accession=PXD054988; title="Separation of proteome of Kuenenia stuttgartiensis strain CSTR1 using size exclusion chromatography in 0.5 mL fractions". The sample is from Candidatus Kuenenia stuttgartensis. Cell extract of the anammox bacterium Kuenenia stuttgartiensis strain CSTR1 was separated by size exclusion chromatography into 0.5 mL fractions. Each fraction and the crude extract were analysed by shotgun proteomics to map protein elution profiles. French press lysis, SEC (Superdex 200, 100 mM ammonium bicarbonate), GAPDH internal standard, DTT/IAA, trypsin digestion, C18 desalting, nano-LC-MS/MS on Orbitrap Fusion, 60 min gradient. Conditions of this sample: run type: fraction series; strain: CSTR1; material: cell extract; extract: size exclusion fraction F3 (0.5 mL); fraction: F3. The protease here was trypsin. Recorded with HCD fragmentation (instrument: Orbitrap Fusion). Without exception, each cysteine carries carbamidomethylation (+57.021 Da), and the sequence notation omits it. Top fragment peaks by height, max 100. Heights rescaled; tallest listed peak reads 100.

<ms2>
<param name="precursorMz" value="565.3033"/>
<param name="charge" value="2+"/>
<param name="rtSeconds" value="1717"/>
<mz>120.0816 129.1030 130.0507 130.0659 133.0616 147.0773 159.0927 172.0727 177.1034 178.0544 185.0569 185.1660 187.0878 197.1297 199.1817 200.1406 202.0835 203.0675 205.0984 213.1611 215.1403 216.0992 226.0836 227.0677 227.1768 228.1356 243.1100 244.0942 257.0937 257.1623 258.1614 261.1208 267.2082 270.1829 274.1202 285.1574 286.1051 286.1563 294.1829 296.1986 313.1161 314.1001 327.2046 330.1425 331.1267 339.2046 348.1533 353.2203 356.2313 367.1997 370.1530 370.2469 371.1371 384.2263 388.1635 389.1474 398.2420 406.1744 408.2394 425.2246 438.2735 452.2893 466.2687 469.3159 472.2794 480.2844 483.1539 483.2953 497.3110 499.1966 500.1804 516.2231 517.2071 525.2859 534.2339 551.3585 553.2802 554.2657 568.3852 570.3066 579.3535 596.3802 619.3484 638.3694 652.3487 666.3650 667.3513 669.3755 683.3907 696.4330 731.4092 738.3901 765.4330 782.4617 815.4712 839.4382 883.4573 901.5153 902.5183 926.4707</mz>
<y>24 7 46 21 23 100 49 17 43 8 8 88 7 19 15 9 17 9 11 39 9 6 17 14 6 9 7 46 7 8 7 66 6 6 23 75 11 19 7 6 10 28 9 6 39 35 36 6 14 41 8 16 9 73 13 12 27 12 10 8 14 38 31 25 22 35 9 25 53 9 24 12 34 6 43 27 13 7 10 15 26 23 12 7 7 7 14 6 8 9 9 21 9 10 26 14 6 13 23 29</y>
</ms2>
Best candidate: VIGNLVWSNQ (99%)
Mods: none
Molecular formula: C51H80N14O15
Theoretical neutral mass: 1128.5928 Da
Explained intensity: 57%
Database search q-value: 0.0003
Peptide ends: one end was not made by the enzyme
Peak annotations:
130.0507 → y1-NH3
147.0773 → y1
159.0927 → immonium W
172.0727 → GN internal
185.1660 → a2
200.1406 → NL-CO internal
202.0835 → SN internal
213.1611 → b2
228.1356 → NL internal
243.1100 → y2-H2O
244.0942 → y2-NH3
258.1614 → VW-CO internal
261.1208 → y2
270.1829 → b3
274.1202 → WS internal
285.1574 → IGN internal
286.1563 → VW internal
327.2046 → NLV internal
330.1425 → y3-H2O
331.1267 → y3-NH3
348.1533 → y3
356.2313 → a4
367.1997 → b4-NH3
370.1530 → WSN-H2O internal
384.2263 → b4
388.1635 → WSN internal
398.2420 → IGNL internal
469.3159 → a5
480.2844 → b5-NH3
497.3110 → b5
516.2231 → y4-H2O
517.2071 → y4-NH3
534.2339 → y4
568.3852 → a6
579.3535 → b6-NH3
596.3802 → b6
765.4330 → b7-NH3
782.4617 → b7